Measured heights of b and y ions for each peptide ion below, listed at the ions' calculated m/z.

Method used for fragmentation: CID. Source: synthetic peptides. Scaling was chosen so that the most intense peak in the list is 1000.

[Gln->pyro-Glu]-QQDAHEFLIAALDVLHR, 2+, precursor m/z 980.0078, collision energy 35
mz 312.178, y 30, annotation y2
mz 355.125, y 20, annotation b3
mz 425.262, y 70, annotation y3
mz 426.162, y 20, annotation b4
mz 524.330, y 370, annotation y4
mz 563.221, y 290, annotation b5
mz 639.357, y 190, annotation y5
mz 692.263, y 500, annotation b6
mz 752.441, y 250, annotation y6
mz 767.430, y 150, annotation y13^2
mz 802.949, y 210, annotation y14^2
mz 823.478, y 480, annotation y7
mz 824.422, y 130, annotation b15^2
mz 839.332, y 530, annotation b7
mz 860.462, y 30, annotation y15^2
mz 894.516, y 1000, annotation y8
mz 924.492, y 90, annotation y16^2
mz 952.416, y 640, annotation b8
mz 1007.600, y 660, annotation y9
mz 1065.500, y 480, annotation b9
mz 1120.684, y 460, annotation y10
mz 1136.537, y 300, annotation b10
mz 1207.574, y 210, annotation b11
mz 1267.752, y 600, annotation y11
mz 1320.658, y 80, annotation b12
mz 1396.795, y 340, annotation y12
mz 1435.685, y 200, annotation b13
mz 1533.854, y 30, annotation y13
mz 1534.754, y 80, annotation b14
mz 1647.838, y 50, annotation b15
mz 1784.897, y 50, annotation b16

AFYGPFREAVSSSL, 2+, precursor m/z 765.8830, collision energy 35
mz 219.113, y 39, annotation b2
mz 306.166, y 39, annotation y3
mz 382.176, y 20, annotation b3
mz 393.198, y 157, annotation y4
mz 439.198, y 39, annotation b4
mz 492.266, y 98, annotation y5
mz 520.253, y 59, annotation b9^2
mz 536.250, y 39, annotation b5
mz 546.788, y 20, annotation y10^2
mz 563.304, y 98, annotation y6
mz 569.788, y 98, annotation b10^2
mz 575.299, y 59, annotation y11^2
mz 613.304, y 137, annotation b11^2
mz 656.830, y 569, annotation y12^2
mz 683.319, y 157, annotation b6
mz 692.346, y 274, annotation y7
mz 700.336, y 549, annotation b13^2
mz 730.364, y 98, annotation y13^2
mz 839.420, y 39, annotation b7
mz 848.447, y 59, annotation y8
mz 968.462, y 78, annotation b8
mz 995.516, y 78, annotation y9
mz 1039.500, y 216, annotation b9
mz 1092.568, y 118, annotation y10
mz 1138.568, y 1000, annotation b10
mz 1149.590, y 137, annotation y11
mz 1225.600, y 216, annotation b11
mz 1312.632, y 118, annotation b12

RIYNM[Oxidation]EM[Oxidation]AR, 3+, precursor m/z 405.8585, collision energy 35
mz 135.600, y 29, annotation b2^2
mz 175.119, y 457, annotation y1
mz 197.099, y 29, annotation y3^2
mz 246.156, y 371, annotation y2
mz 261.621, y 57, annotation y4^2
mz 270.192, y 257, annotation b2
mz 274.153, y 57, annotation b4^2
mz 335.138, y 457, annotation y5^2
mz 347.671, y 857, annotation b5^2
mz 392.160, y 400, annotation y6^2
mz 393.191, y 886, annotation y3
mz 412.192, y 171, annotation b6^2
mz 433.256, y 257, annotation b3
mz 473.691, y 257, annotation y7^2
mz 485.710, y 428, annotation b7^2
mz 521.228, y 686, annotation b8^2
mz 522.234, y 1000, annotation y4
mz 530.234, y 457, annotation y8^2
mz 547.299, y 457, annotation b4
mz 669.269, y 57, annotation y5
mz 694.334, y 57, annotation b5

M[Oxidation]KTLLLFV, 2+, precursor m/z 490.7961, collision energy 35
mz 265.155, y 390, annotation y2
mz 276.138, y 20, annotation b2
mz 358.722, y 20, annotation b6^2
mz 377.185, y 10, annotation b3
mz 378.239, y 100, annotation y3
mz 417.278, y 20, annotation y7^2
mz 432.257, y 1000, annotation b7^2
mz 603.353, y 140, annotation b5
mz 604.407, y 40, annotation y5
mz 705.455, y 20, annotation y6
mz 716.438, y 520, annotation b6
mz 863.506, y 120, annotation b7

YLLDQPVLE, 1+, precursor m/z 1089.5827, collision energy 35
mz 360.213, y 20, annotation y3
mz 390.239, y 30, annotation b3
mz 457.266, y 580, annotation y4
mz 505.266, y 50, annotation b4
mz 585.324, y 120, annotation y5
mz 633.324, y 290, annotation b5
mz 700.351, y 50, annotation y6
mz 730.377, y 30, annotation b6
mz 813.435, y 90, annotation y7
mz 829.445, y 510, annotation b7
mz 926.519, y 10, annotation y8
mz 942.529, y 1000, annotation b8

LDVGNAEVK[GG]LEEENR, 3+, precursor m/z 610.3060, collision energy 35
mz 229.118, y 140, annotation b2
mz 289.162, y 30, annotation y2
mz 328.187, y 50, annotation b3
mz 385.208, y 20, annotation b4
mz 395.190, y 30, annotation y6^2
mz 418.204, y 80, annotation y3
mz 499.251, y 30, annotation b5
mz 516.259, y 190, annotation y7^2
mz 520.772, y 40, annotation b9^2
mz 547.247, y 200, annotation y4
mz 565.794, y 160, annotation y8^2
mz 570.288, y 60, annotation b6
mz 577.314, y 50, annotation b10^2
mz 630.315, y 60, annotation y9^2
mz 641.836, y 60, annotation b11^2
mz 665.833, y 110, annotation y10^2
mz 676.290, y 210, annotation y5
mz 699.331, y 50, annotation b7
mz 706.357, y 10, annotation b12^2
mz 722.855, y 100, annotation y11^2
mz 751.366, y 640, annotation y12^2
mz 770.878, y 20, annotation b13^2
mz 789.374, y 120, annotation y6
mz 798.399, y 70, annotation b8
mz 800.900, y 1000, annotation y13^2
mz 858.413, y 190, annotation y14^2
mz 1031.512, y 30, annotation y7
mz 1040.537, y 20, annotation b9
mz 1130.580, y 10, annotation y8

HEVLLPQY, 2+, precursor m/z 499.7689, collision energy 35
mz 182.081, y 120, annotation y1
mz 310.140, y 20, annotation y2
mz 345.203, y 20, annotation b6^2
mz 407.193, y 760, annotation y3
mz 409.232, y 240, annotation b7^2
mz 479.261, y 60, annotation b4
mz 520.277, y 40, annotation y4
mz 592.345, y 1000, annotation b5
mz 689.398, y 30, annotation b6
mz 817.457, y 320, annotation b7

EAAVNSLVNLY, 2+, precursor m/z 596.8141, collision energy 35
mz 182.081, y 380, annotation y1
mz 201.087, y 40, annotation b2
mz 272.124, y 40, annotation b3
mz 295.165, y 360, annotation y2
mz 371.193, y 240, annotation b4
mz 409.208, y 480, annotation y3
mz 485.235, y 160, annotation b5
mz 508.277, y 500, annotation y4
mz 572.267, y 120, annotation b6
mz 621.361, y 120, annotation y5
mz 685.352, y 300, annotation b7
mz 708.393, y 160, annotation y6
mz 784.420, y 700, annotation b8
mz 822.436, y 120, annotation y7
mz 898.463, y 540, annotation b9
mz 921.504, y 40, annotation y8
mz 992.541, y 20, annotation y9
mz 1011.547, y 1000, annotation b10

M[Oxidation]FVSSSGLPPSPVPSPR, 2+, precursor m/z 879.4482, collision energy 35
mz 295.111, y 10, annotation b2
mz 394.180, y 40, annotation b3
mz 456.257, y 130, annotation y4
mz 481.212, y 10, annotation b4
mz 652.378, y 70, annotation y6
mz 712.297, y 20, annotation b7
mz 732.396, y 20, annotation y15^2
mz 825.381, y 290, annotation b8
mz 836.462, y 30, annotation y8
mz 933.515, y 1000, annotation y9
mz 1046.599, y 30, annotation y10
mz 1103.621, y 50, annotation y11
mz 1106.519, y 30, annotation b11
mz 1190.653, y 30, annotation y12
mz 1277.685, y 30, annotation y13
mz 1302.640, y 100, annotation b13
mz 1364.717, y 70, annotation y14
mz 1463.785, y 10, annotation y15
mz 1486.725, y 20, annotation b15

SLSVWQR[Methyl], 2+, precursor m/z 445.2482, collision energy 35
mz 189.135, y 50, annotation y1
mz 201.123, y 330, annotation b2
mz 288.155, y 80, annotation b3
mz 317.193, y 70, annotation y2
mz 345.190, y 70, annotation y5^2
mz 387.224, y 90, annotation b4
mz 401.732, y 20, annotation y6^2
mz 503.272, y 430, annotation y3
mz 573.303, y 20, annotation b5
mz 602.341, y 130, annotation y4
mz 689.373, y 1000, annotation y5
mz 701.362, y 30, annotation b6

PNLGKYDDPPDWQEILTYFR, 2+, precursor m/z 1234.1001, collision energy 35
mz 510.303, y 20, annotation b5
mz 586.298, y 20, annotation y4
mz 673.367, y 20, annotation b6
mz 699.382, y 30, annotation y5
mz 782.893, y 20, annotation y12^2
mz 788.394, y 80, annotation b7
mz 812.466, y 20, annotation y6
mz 903.421, y 830, annotation b8
mz 941.509, y 20, annotation y7
mz 1043.500, y 10, annotation y16^2
mz 1069.568, y 30, annotation y8
mz 1128.552, y 30, annotation y18^2
mz 1212.553, y 110, annotation b11
mz 1255.647, y 150, annotation y9
mz 1370.674, y 40, annotation y10
mz 1398.632, y 20, annotation b12
mz 1467.727, y 20, annotation y11
mz 1564.779, y 1000, annotation y12
mz 1679.806, y 60, annotation y13
mz 1768.818, y 10, annotation b15
mz 1794.833, y 20, annotation y14
mz 1957.897, y 20, annotation y15

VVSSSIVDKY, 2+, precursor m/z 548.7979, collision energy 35
mz 182.081, y 140, annotation y1
mz 199.144, y 230, annotation b2
mz 286.176, y 30, annotation b3
mz 310.176, y 70, annotation y2
mz 373.208, y 10, annotation b4
mz 406.213, y 20, annotation y7^2
mz 425.203, y 110, annotation y3
mz 449.729, y 90, annotation y8^2
mz 458.261, y 80, annotation b9^2
mz 460.240, y 20, annotation b5
mz 499.264, y 10, annotation y9^2
mz 524.271, y 160, annotation y4
mz 573.324, y 90, annotation b6
mz 637.356, y 70, annotation y5
mz 672.393, y 80, annotation b7
mz 724.388, y 60, annotation y6
mz 787.420, y 100, annotation b8
mz 811.420, y 70, annotation y7
mz 898.452, y 1000, annotation y8
mz 915.515, y 350, annotation b9
mz 997.520, y 20, annotation y9

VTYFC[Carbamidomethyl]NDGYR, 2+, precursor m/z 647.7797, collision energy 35
mz 201.123, y 40, annotation b2
mz 338.182, y 20, annotation y2
mz 364.187, y 40, annotation b3
mz 392.656, y 10, annotation y6^2
mz 395.204, y 90, annotation y3
mz 466.190, y 40, annotation y7^2
mz 510.231, y 60, annotation y4
mz 511.255, y 60, annotation b4
mz 547.722, y 1000, annotation y8^2
mz 598.245, y 170, annotation y9^2
mz 624.274, y 170, annotation y5
mz 671.286, y 20, annotation b5
mz 784.304, y 480, annotation y6
mz 785.329, y 100, annotation b6
mz 900.356, y 40, annotation b7
mz 931.373, y 520, annotation y7
mz 1094.436, y 400, annotation y8
mz 1120.440, y 20, annotation b9
mz 1195.484, y 30, annotation y9

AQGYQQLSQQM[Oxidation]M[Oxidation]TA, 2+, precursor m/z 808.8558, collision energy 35
mz 338.138, y 40, annotation y3
mz 420.188, y 50, annotation b4
mz 485.173, y 210, annotation y4
mz 548.246, y 120, annotation b5
mz 613.232, y 330, annotation y5
mz 676.305, y 170, annotation b6
mz 741.291, y 380, annotation y6
mz 789.389, y 950, annotation b7
mz 828.323, y 1000, annotation y7
mz 876.421, y 310, annotation b8
mz 941.407, y 180, annotation y8
mz 1004.480, y 440, annotation b9
mz 1069.465, y 200, annotation y9
mz 1132.538, y 300, annotation b10
mz 1197.524, y 100, annotation y10
mz 1279.574, y 120, annotation b11
mz 1360.587, y 10, annotation y11
mz 1426.609, y 40, annotation b12